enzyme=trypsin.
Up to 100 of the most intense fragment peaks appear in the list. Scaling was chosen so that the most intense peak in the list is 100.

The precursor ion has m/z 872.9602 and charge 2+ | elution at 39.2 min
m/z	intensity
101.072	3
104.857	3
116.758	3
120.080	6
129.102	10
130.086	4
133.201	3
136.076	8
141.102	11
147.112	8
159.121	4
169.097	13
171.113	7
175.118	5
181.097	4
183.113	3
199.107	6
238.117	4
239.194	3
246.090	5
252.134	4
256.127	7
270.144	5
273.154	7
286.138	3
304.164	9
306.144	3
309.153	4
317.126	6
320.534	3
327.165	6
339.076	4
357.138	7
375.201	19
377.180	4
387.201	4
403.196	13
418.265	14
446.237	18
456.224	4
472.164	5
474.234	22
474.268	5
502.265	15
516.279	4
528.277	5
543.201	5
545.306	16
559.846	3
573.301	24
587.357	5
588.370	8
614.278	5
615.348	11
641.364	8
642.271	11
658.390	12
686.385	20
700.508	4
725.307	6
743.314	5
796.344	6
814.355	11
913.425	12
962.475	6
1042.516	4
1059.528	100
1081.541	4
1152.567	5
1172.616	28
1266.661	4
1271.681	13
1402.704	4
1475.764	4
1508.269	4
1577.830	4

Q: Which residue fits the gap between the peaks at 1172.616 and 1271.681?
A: A difference of 99.065 is observed; it matches valine (V), residue mass 99.068.

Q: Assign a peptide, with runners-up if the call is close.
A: APTGFVLPSGDDAVTAVK (near certain)

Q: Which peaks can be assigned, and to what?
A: 120.080 -> Imm-F, 129.102 -> y1-H2O, 130.086 -> y1-NH3, 141.102 -> a2, 147.112 -> y1, 169.097 -> b2, 171.113 -> internal AV, 181.097 -> internal PT-H2O, 199.107 -> internal PT, 238.117 -> internal PTG-H2O, 252.134 -> b3-H2O, 256.127 -> internal PTG, 270.144 -> b3, 286.138 -> internal DAV, 304.164 -> internal GFV, 306.144 -> internal TGF, 309.153 -> b4-H2O, 327.165 -> b4, 357.138 -> internal PSGD, 403.196 -> internal PTGF, 418.265 -> y4, 446.237 -> a5, 456.224 -> b5-H2O, 472.164 -> internal PSGDD, 474.234 -> b5, 502.265 -> internal PTGFV, 543.201 -> internal PSGDDA, 545.306 -> a6, 573.301 -> b6, 588.370 -> y6, 615.348 -> internal PTGFVL, 658.390 -> a7, 686.385 -> b7, 962.475 -> y10, 1042.516 -> b11, 1059.528 -> y11, 1172.616 -> y12, 1271.681 -> y13, 1475.764 -> y15

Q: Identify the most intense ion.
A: Peak m/z 1059.528 -> y11: the last 11 residues (PSGDDAVTAVK), charge 1+.